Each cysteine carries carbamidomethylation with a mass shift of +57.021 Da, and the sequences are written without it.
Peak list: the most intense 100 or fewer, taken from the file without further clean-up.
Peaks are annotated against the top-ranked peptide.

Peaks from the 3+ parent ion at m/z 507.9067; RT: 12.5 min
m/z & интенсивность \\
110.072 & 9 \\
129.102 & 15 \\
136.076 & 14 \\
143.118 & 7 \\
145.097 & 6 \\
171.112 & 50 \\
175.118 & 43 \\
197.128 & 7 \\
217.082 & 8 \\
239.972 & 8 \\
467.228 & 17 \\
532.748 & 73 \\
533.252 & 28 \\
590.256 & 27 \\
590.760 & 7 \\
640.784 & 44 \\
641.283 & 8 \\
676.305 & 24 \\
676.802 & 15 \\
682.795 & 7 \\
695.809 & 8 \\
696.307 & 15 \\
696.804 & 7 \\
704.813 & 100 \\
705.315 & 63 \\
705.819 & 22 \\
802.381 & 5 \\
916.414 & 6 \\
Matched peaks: y1 +R = 175.118, y8++ = 467.228, y9++ +M = 532.748, y10++ +D = 590.256, y11++ +T = 640.784, y12++ +A = 676.305, y13++ +G = 704.813, b2 +LG = 171.112, y7-NH3 = 802.381, y8-NH3 = 916.414, y13-H2O++ = 695.809, y13-NH3++ = 696.307, a2 = 143.118, internal-TD = 217.082, y9++ 13C = 533.252, y10++ 13C = 590.760, y11++ 13C = 641.283, y12++ 13C = 676.802, y13-NH3++ 13C = 696.804, y13++ 13C = 705.315, y13++ 13C2 = 705.819
Top candidate: LGATDMNGTTNRDR, near certain
Error: -1.2 ppm
Bonds covered: 7 of 13
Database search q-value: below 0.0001
Protein match: M16 family peptidase (CCNA_02661, A0A0H3CB39)
Residues: 129-142
Organism: Caulobacter vibrioides
Precursor neutral mass: 1520.698 Da
Order taken from the database: N7-D13

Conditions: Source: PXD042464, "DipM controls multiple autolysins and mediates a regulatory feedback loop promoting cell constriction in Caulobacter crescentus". Derived from Caulobacter vibrioides. The study maps protein interaction partners of the cell-division regulator DipM and its autolysin targets in Caulobacter crescentus by crosslinking co-immunoprecipitation and mass spectrometry. These runs belong to the SdpA-FLAG bait experiment, in which the FLAG-tagged lytic transglycosylase SdpA is compared with an untagged SdpA control strain. Sample details: strain: NA1000 derivative; material: cells; extract: anti-FLAG co-immunoprecipitation after formaldehyde crosslinking. Protein cleavage by trypsin. These are HCD spectra acquired on Q Exactive Plus.